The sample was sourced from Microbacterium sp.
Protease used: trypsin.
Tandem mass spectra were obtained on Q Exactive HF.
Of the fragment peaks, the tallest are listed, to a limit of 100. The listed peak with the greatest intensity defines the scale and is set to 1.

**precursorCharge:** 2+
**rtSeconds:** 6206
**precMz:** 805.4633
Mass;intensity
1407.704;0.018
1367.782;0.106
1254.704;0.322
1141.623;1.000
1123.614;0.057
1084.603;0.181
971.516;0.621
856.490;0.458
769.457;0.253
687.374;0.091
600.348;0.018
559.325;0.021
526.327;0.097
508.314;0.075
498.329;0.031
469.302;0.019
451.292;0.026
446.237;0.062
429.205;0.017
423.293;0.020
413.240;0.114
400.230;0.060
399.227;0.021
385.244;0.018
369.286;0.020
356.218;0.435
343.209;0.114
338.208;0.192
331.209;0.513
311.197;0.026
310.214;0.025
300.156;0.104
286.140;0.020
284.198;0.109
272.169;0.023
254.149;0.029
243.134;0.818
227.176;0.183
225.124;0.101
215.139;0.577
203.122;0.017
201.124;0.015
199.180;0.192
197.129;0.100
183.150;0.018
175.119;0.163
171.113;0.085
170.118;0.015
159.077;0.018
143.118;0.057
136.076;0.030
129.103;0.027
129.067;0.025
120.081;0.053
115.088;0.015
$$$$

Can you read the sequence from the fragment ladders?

The precursor at m/z 805.4633, charge 2+, has a neutral mass of 1608.912 Da.

y series, reading in from the C-terminus, initial value water plus a proton (19.018):
y1 175.119: +156.101 = R
y? 331.209: +156.090 = maybe R, or G + V; order not shown
y? 446.237: +115.028 = D
y? 559.325: +113.088 = L/I
y? 769.457: +210.132 = maybe L/I + P; order not shown
y? 856.490: +87.033 = S
y? 971.516: +115.026 = D
y? 1084.603: +113.087 = L/I
y? 1141.623: +57.020 = G
y? 1254.704: +113.081 = L/I
y? 1367.782: +113.078 = L/I
Remainder from the last y ion to MH+: 242.14 = maybe E + L/I, or K + N; order not shown

The b series goes from the N-terminus, and its starting value is a proton (1.007):
b2 243.134: +242.127 = maybe E + L/I, or K + N; order not shown
b3 356.218: +113.084 = L/I
b4 469.302: +113.084 = L/I
b5 526.327: +57.025 = G

Sequence with mass gaps: <gap 242.127>LLGLDS<gap 210.132>LD<gap 156.090>R. Mass does not tell L from I, so L stands for either.

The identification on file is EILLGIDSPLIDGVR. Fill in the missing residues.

EI accounts for the 242.127 gap (calc. 242.127).
PL accounts for the 210.132 gap (calc. 210.137).
GV accounts for the 156.090 gap (calc. 156.090).
The whole peptide comes to 1608.909 Da, against 1608.912 measured.

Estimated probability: 0.99
Marked peaks:
- int(LG-CO), 143.118
- int(LG), 171.113
- y1, 175.119
- int(IL-CO), 199.180
- a2, 215.139
- b2-H2O, 225.124
- int(IL), 227.176
- b2, 243.134
- int(LLG), 284.198
- int(GID), 286.140
- y3, 331.209
- b3-H2O, 338.208
- b3, 356.218
- int(LGID), 399.227
- y4-NH3, 429.205
- y4, 446.237
- b4-H2O, 451.292
- b4, 469.302
- a5, 498.329
- b5-H2O, 508.314
- b5, 526.327
- y5, 559.325
- y7, 769.457
- y8, 856.490
- y9, 971.516
- y10, 1084.603
- y11-H2O, 1123.614
- y11, 1141.623
- y12, 1254.704
- y13, 1367.782